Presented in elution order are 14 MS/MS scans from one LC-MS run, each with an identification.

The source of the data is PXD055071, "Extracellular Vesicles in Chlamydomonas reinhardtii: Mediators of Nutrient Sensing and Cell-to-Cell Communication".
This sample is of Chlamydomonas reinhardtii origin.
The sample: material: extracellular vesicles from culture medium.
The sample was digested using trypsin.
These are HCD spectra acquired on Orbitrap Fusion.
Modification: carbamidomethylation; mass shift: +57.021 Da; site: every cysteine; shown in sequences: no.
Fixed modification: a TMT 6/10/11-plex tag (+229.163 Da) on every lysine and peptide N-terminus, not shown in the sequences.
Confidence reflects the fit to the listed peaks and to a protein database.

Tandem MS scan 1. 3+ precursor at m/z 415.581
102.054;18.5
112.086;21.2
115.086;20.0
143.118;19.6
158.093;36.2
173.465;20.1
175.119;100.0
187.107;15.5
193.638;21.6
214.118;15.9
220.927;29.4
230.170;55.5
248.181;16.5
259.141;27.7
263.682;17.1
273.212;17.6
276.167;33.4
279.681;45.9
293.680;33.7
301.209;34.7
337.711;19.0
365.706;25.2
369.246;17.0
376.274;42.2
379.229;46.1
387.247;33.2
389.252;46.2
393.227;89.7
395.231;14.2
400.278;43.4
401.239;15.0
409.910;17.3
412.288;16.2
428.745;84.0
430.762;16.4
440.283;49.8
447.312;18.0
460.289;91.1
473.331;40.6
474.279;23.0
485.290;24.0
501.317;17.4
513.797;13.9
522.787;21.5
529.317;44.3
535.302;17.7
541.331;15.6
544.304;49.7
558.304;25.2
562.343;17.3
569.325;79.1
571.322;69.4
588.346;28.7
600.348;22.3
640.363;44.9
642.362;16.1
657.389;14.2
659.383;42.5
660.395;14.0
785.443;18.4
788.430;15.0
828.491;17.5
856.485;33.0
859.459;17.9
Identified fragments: y1 at 175.119, y2 at 276.167, y3 at 389.252, y4 at 460.289, y5 at 588.346, y6 at 659.383, y7 at 788.430, y8 at 859.459, b1^2+ at 193.638, b3^2+ at 293.680, b4 at 657.389, b5 at 785.443, b5^2+ at 393.227, b6 at 856.485, b6^2+ at 428.745, b7^2+ at 485.290, y1-NH3 at 158.093, y2-NH3 at 259.141, y5-NH3 at 571.322, y6-NH3 at 642.362, b2-NH3 at 440.283, b3-NH3 at 569.325, b4-NH3 at 640.363, a6 at 828.491, precursor-NH3^3+ at 409.910, immonium E at 102.054, immonium R-NH3 at 112.086, cleaved tag at 230.170
Peptide call: RAEAQALTR (confident)
Intensity explained: 57%; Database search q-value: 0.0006

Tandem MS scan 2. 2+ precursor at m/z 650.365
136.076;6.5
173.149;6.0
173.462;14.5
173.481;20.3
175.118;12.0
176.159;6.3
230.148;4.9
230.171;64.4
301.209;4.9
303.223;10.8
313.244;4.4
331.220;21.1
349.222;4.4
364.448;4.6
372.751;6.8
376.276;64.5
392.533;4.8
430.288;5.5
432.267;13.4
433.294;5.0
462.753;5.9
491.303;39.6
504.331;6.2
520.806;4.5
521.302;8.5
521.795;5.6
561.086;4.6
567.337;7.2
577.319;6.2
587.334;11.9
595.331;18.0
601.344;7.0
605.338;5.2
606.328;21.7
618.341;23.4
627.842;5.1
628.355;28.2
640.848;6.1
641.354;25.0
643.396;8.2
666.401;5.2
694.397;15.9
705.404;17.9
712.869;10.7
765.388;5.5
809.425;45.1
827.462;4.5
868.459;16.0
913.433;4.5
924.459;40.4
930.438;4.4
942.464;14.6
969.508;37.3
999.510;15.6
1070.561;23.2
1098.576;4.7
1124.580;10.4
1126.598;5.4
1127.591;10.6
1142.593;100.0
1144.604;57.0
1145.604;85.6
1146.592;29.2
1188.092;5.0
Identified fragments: y1 at 376.276, y2 at 491.303, y3 at 606.328, y4 at 705.404, y5 at 868.459, y6 at 969.508, b1 at 331.220, b2 at 432.267, b3 at 595.331, b4 at 694.397, b5 at 809.425, b6 at 924.459, b3-H2O at 577.319, a1 at 303.223, a3 at 567.337, a4 at 666.401, precursor-H2O^2+ at 641.354, immonium Y at 136.076, cleaved tag at 230.171
Peptide call: TTYVDDK (confident)
Intensity explained: 43%; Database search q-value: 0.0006; Source protein: Uncharacterized protein (CHLRE_16g657550v5, A0A2K3CTA4)

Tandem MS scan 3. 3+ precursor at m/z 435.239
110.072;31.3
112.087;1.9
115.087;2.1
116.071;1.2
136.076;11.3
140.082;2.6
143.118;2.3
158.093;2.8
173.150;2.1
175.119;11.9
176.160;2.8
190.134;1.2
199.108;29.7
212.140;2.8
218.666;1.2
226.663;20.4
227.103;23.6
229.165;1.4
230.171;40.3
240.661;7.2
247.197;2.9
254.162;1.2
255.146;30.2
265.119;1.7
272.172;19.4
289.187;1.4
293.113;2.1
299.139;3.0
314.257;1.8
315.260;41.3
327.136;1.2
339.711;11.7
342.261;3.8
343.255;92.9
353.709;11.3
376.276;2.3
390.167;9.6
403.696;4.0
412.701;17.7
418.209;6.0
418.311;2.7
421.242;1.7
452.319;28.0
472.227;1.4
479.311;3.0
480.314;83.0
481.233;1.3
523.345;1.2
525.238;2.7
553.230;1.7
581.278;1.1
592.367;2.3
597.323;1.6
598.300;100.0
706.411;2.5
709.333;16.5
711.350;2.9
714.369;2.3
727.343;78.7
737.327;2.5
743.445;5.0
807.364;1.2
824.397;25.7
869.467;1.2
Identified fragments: y1 at 175.119, y2 at 272.172, y4 at 598.300, y5 at 727.343, y6 at 824.397, y6^2+ at 412.701, y7^2+ at 481.233, b1 at 343.255, b2 at 480.314, b2^2+ at 240.661, b3^2+ at 289.187, b4 at 706.411, b4^2+ at 353.709, b5 at 869.467, y1-NH3 at 158.093, y2-H2O at 254.162, y2-NH3 at 255.146, y3-NH3 at 418.209, y4-NH3 at 581.278, y5-H2O at 709.333, y6-NH3 at 807.364, y6-H2O^2+ at 403.696, y7-H2O^2+ at 472.227, a1 at 315.260, a2 at 452.319, int. PE-CO at 199.108, int. PE at 227.103, int. EY-CO at 265.119, int. EY at 293.113, int. YY-CO at 299.139, int. YY at 327.136, int. PEY at 390.167, int. PEYY at 553.230, immonium H at 110.072, immonium R-NH3 at 112.087, immonium Y at 136.076, cleaved tag at 230.171
Peptide call: IHPEYYPR (confident)
Intensity explained: 89%; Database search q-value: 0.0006; Source protein: Fibrocystin-L (CHLRE_07g340450v5, A0A2K3DKH4)

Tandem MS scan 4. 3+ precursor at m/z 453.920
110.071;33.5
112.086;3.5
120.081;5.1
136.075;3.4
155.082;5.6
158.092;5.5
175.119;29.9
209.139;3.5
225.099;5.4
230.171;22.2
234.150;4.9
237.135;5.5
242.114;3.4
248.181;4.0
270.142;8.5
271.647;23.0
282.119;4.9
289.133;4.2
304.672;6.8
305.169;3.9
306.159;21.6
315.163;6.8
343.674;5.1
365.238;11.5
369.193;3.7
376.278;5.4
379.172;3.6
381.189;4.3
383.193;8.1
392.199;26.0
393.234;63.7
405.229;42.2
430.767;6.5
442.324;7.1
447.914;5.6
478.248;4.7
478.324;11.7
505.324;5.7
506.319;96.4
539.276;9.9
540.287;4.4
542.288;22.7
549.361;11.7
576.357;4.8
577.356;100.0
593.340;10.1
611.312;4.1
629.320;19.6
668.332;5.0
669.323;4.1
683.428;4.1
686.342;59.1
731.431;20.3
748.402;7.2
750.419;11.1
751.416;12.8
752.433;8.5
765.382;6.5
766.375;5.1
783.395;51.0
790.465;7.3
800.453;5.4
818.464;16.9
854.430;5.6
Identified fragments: y1 at 175.119, y2 at 306.159, y3 at 405.229, y4 at 542.288, y4^2+ at 271.647, y5 at 629.320, y5^2+ at 315.163, y6 at 686.342, y6^2+ at 343.674, y7 at 783.395, y7^2+ at 392.199, y8 at 854.430, b1 at 393.234, b2 at 506.319, b3 at 577.356, b5 at 731.431, b6 at 818.464, y1-NH3 at 158.092, y2-NH3 at 289.133, y5-H2O at 611.312, y6-H2O at 668.332, y7-H2O at 765.382, y7-NH3 at 766.375, y7-H2O^2+ at 383.193, b6-H2O at 800.453, a1 at 365.238, a2 at 478.324, a3 at 549.361, a6 at 790.465, precursor-H2O^3+ at 447.914, int. PG at 155.082, int. HV-CO at 209.139, int. SH at 225.099, int. HV at 237.135, int. PGS at 242.114, int. GSH at 282.119, int. PGSH at 379.172, int. GSHV at 381.189, immonium H at 110.071, immonium R-NH3 at 112.086, immonium Y at 136.075, cleaved tag at 230.171
Peptide call: YLAPGSHVMR (confident)
Intensity explained: 85%; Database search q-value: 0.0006; Source protein: Hydroxyproline-rich cell wall protein (CHLRE_16g693600v5, A0A2K3CSD7)

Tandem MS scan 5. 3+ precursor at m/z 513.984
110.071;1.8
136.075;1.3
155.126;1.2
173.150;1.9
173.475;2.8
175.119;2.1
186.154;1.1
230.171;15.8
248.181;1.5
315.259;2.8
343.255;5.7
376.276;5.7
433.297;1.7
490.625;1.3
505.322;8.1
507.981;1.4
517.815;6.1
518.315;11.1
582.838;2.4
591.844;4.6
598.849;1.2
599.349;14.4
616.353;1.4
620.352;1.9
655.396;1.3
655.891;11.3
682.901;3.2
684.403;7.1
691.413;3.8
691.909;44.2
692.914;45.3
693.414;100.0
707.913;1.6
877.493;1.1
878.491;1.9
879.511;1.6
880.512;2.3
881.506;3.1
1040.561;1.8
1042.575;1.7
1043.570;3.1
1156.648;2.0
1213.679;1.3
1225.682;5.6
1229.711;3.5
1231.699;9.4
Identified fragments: y1 at 376.276, y2 at 505.322, y3 at 620.352, y5^2+ at 517.815, y6^2+ at 599.349, b1 at 343.255, b5^2+ at 518.315, b6^2+ at 582.838, a1 at 315.259, precursor-H2O^3+ at 507.981, immonium Y at 136.075, cleaved tag at 230.171
Peptide call: LYGKDEK (confident)
Intensity explained: 22%; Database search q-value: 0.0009; Source protein: glutathione transferase (CHLRE_17g742450v5, A0A2K3CRT9)

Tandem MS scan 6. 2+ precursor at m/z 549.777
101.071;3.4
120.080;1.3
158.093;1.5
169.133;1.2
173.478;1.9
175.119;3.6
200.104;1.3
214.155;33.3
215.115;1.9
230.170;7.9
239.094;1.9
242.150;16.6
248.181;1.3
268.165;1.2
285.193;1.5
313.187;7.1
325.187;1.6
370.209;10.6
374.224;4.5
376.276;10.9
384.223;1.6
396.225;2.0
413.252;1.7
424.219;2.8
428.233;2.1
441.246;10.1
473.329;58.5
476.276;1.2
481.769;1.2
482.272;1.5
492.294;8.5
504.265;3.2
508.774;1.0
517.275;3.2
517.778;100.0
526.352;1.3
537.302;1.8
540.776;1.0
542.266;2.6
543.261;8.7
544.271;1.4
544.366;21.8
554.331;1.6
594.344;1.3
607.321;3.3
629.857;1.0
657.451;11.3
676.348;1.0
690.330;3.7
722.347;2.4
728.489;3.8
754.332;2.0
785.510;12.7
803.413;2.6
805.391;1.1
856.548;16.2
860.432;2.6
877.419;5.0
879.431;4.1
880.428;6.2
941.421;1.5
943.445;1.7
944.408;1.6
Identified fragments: y1 at 175.119, y4 at 492.294, y5 at 607.321, y6 at 722.347, b4 at 754.332, y1-NH3 at 158.093, y2-NH3 at 215.115, b2-CH4SO at 428.233, b3-CH4SO at 543.261, b4-CH4SO at 690.330, b5-CH4SO at 803.413, b6-CH4SO at 860.432, precursor-CH4SO^2+ at 517.778, precursor-H2O^2+ at 540.776, immonium F at 120.080, cleaved tag at 230.170
Peptide call: M[Oxidation]DDFLGR (probable)
Intensity explained: 35%; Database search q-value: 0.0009; Source protein: C2 domain-containing protein (CHLRE_06g305750v5, A0A2K3DRB3)

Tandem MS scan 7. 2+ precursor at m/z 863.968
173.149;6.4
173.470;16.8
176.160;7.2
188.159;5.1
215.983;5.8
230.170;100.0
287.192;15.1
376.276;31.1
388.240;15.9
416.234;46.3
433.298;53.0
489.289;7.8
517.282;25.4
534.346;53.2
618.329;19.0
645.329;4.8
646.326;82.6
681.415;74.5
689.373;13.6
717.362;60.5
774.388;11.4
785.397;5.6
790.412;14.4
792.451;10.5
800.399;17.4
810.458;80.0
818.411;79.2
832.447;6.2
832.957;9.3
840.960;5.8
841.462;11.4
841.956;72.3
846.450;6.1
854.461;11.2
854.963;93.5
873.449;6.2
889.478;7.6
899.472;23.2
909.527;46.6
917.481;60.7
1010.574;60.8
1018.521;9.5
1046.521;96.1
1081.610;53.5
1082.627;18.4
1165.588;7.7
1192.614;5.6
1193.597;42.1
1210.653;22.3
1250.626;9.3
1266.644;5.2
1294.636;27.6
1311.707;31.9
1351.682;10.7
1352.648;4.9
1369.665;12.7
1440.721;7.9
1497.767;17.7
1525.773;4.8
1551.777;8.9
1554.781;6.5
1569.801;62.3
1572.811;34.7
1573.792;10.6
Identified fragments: y1 at 376.276, y2 at 433.298, y3 at 534.346, y4 at 681.415, y5 at 810.458, y6 at 909.527, y7 at 1010.574, y8 at 1081.610, y9 at 1210.653, y10 at 1311.707, b1 at 287.192, b2 at 416.234, b3 at 517.282, b4 at 646.326, b5 at 717.362, b6 at 818.411, b7 at 917.481, b8 at 1046.521, b9 at 1193.597, b10 at 1294.636, y5-H2O at 792.451, b6-H2O at 800.399, b7-H2O at 899.472, a2 at 388.240, a3 at 489.289, a4 at 618.329, a5 at 689.373, a6 at 790.412, a8 at 1018.521, a10 at 1266.644, precursor-H2O^2+ at 854.963, cleaved tag at 230.170
Peptide call: GETEATVEFTGK (confident)
Intensity explained: 76%; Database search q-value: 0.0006

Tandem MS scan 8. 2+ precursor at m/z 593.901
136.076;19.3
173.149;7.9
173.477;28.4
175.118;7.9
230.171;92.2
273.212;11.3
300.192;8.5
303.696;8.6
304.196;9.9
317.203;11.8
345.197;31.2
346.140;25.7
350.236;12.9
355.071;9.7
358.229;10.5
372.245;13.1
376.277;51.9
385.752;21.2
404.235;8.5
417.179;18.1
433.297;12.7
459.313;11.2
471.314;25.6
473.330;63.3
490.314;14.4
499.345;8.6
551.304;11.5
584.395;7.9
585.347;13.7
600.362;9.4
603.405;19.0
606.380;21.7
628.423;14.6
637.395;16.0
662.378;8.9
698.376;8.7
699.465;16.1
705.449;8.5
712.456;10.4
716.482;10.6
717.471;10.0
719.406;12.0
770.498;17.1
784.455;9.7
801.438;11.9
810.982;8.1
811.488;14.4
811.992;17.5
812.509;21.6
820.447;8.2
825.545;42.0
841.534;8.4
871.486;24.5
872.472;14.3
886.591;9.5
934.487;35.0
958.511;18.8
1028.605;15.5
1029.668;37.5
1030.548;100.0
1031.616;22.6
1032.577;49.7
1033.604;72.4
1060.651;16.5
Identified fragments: y1 at 376.277, y4 at 603.405, y5 at 716.482, y7 at 886.591, b2 at 372.245, b3 at 471.314, b4 at 584.395, b6 at 712.456, y5-NH3 at 699.465, y5-NH3^2+ at 350.236, a1 at 273.212, cleaved tag at 230.171
Peptide call: AAVLGAVK (probable)
Intensity explained: 21%; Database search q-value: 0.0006; Source protein: P-type Ca(2+) transporter (CHLRE_05g242350v5, A0A2K3DSH1)
Likely interfering peptide: SSFFGGK/2 at m/z 594.35, with b2 at 404.235, y2 at 433.297, b3 at 551.304, b4 at 698.376, y5 at 784.455, y6 at 871.486

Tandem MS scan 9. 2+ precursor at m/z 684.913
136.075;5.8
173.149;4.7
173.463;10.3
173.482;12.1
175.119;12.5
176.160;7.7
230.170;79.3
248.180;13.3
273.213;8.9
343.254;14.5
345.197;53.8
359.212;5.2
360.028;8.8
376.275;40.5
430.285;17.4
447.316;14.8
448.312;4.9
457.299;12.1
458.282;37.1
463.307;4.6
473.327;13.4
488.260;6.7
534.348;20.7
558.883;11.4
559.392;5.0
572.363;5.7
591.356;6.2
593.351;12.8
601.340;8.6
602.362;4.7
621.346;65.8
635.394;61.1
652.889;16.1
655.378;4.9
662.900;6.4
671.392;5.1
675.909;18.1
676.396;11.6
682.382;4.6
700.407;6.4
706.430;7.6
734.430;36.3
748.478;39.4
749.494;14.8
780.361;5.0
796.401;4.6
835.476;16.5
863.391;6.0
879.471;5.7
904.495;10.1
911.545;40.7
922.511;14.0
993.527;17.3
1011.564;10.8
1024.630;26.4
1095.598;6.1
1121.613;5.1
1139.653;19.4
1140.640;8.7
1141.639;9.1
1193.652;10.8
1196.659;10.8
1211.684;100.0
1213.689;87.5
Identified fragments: y1 at 376.275, y2 at 447.316, y3 at 534.348, y4 at 635.394, y5 at 748.478, y6 at 911.545, y7 at 1024.630, b1 at 345.197, b2 at 458.282, b3 at 621.346, b4 at 734.430, b5 at 835.476, b6 at 922.511, b6-H2O at 904.495, a2 at 430.285, a3 at 593.351, a4 at 706.430, precursor-H2O^2+ at 675.909, precursor-NH3^2+ at 676.396, immonium Y at 136.075, cleaved tag at 230.170
Peptide call: DLYITSAK (confident)
Intensity explained: 54%; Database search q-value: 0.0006; Source protein: 40S ribosomal protein S7 (CHLRE_12g498900v5, A8JGI9)

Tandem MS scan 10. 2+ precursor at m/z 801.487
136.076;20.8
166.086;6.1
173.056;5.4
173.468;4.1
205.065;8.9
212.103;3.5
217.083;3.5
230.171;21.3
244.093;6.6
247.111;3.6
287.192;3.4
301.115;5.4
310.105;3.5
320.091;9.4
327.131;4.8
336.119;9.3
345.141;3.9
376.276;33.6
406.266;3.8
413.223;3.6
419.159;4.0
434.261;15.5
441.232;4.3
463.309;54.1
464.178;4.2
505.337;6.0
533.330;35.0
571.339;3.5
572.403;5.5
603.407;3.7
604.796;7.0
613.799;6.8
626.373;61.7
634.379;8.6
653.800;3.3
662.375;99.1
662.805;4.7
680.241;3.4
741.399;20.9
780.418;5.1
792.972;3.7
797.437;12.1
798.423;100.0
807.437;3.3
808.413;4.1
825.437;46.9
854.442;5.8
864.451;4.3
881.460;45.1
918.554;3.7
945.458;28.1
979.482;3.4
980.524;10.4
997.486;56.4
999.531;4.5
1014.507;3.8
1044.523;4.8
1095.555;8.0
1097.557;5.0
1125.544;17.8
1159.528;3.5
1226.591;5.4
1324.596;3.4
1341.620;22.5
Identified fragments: y1 at 376.276, y3 at 603.407, y6 at 918.554, b3 at 571.339, precursor-NH3^2+ at 792.972, cleaved tag at 230.171
Peptide call: NVQLTVDQVK (probable)
Intensity explained: 7%; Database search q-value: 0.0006

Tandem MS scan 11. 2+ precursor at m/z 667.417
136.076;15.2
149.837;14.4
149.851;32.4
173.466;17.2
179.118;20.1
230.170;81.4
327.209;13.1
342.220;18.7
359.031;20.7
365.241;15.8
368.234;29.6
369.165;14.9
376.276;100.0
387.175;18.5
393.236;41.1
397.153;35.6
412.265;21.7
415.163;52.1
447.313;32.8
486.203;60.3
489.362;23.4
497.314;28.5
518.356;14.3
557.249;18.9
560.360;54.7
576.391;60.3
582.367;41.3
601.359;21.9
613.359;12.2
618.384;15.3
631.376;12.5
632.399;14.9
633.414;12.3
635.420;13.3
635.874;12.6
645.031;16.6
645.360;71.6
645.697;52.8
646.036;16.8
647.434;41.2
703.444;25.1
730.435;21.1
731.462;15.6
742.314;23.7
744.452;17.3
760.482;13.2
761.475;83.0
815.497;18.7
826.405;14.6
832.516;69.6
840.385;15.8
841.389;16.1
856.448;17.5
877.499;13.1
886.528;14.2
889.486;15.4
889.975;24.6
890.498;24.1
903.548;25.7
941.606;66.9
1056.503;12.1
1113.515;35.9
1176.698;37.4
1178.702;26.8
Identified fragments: y1 at 376.276, y3 at 618.384, y4 at 731.462, y6 at 941.606, b1 at 393.236, y3-NH3 at 601.359, a1 at 365.241, immonium Y at 136.076, cleaved tag at 230.170
Peptide call: YPLLNQK (probable)
Intensity explained: 20%; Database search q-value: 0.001; Source protein: Uncharacterized protein (CHLRE_06g280050v5, A0A2K3DPK1)

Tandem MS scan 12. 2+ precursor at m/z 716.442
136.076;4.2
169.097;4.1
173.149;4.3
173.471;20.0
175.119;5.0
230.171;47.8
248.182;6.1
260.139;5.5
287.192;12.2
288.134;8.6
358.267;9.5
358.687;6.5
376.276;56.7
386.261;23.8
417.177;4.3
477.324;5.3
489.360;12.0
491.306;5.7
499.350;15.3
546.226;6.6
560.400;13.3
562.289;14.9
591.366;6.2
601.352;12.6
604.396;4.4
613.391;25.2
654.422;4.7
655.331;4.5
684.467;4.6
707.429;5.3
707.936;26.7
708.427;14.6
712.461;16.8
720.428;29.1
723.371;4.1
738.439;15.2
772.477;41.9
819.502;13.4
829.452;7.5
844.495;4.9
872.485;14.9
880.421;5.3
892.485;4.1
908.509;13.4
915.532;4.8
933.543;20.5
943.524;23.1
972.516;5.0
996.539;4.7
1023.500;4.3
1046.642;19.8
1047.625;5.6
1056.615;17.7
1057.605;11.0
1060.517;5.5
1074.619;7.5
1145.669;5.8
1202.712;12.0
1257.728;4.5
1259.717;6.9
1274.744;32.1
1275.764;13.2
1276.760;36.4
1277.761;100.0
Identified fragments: y1 at 376.276, y2 at 489.360, y3 at 560.400, y4 at 720.428, y5 at 819.502, y6 at 933.543, y7 at 1046.642, b1 at 287.192, b2 at 386.261, b3 at 499.350, b4 at 613.391, b5 at 712.461, b6 at 872.485, b7 at 943.524, b8 at 1056.615, a2 at 358.267, a5 at 684.467, a6 at 844.495, a7 at 915.532, precursor-H2O^2+ at 707.429, precursor-NH3^2+ at 707.936, cleaved tag at 230.171
Peptide call: GVLNVCAIK (confident)
Intensity explained: 46%; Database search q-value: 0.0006

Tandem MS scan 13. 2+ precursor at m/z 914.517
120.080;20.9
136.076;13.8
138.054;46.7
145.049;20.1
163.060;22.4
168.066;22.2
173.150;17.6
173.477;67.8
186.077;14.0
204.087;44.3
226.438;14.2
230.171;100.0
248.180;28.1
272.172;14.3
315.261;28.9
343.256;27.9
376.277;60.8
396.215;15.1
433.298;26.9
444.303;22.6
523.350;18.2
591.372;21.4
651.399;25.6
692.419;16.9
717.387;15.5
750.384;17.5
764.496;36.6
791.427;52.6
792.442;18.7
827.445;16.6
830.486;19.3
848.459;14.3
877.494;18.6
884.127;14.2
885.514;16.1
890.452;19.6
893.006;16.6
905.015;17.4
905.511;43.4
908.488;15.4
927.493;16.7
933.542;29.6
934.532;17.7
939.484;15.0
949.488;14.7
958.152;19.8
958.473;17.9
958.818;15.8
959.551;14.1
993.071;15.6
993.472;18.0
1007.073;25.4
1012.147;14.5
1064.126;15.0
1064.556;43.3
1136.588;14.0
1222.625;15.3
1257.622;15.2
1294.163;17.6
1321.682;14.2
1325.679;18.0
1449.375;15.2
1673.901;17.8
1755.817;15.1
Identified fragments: y1 at 376.277, y2 at 523.350, y3 at 651.399, y4 at 764.496, b1 at 343.256, b2 at 444.303, b3 at 591.372, b4 at 692.419, b7 at 1064.556, a1 at 315.261, precursor-H2O^2+ at 905.511, immonium F at 120.080, cleaved tag at 230.171
Peptide call: LTFTQEDIQFK (confident)
Intensity explained: 31%; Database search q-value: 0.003; Source protein: Biotin carboxylase (CHLRE_08g359350v5, A0A2K3DGE7)

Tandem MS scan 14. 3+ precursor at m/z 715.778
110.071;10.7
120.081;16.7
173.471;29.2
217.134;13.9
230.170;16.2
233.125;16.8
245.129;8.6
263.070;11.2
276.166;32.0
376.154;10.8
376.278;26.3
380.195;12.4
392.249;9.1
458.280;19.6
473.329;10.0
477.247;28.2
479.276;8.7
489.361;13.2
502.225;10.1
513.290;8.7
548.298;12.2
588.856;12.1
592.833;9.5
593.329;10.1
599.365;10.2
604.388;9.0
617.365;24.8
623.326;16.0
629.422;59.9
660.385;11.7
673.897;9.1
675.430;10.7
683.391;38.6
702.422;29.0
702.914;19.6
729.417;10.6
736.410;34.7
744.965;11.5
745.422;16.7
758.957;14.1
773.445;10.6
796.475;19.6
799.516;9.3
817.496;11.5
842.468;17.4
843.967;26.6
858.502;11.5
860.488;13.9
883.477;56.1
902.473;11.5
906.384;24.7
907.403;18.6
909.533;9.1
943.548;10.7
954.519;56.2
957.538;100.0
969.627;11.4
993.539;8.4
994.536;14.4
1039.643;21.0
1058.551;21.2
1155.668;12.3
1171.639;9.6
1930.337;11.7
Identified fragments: y1 at 376.278, y4 at 629.422, y6 at 799.516, y8 at 969.627, b9 at 1039.643, b10^2+ at 588.856, b11^2+ at 617.365, b12^2+ at 673.897, b13^2+ at 702.422, b14^2+ at 758.957, immonium H at 110.071, cleaved tag at 230.170
Peptide call: ILGLGDLGAHGLGIPVGK (probable)
Intensity explained: 20%; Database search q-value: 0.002; Source protein: Uncharacterized protein (CHLRE_01g022500v5, A8HPY0)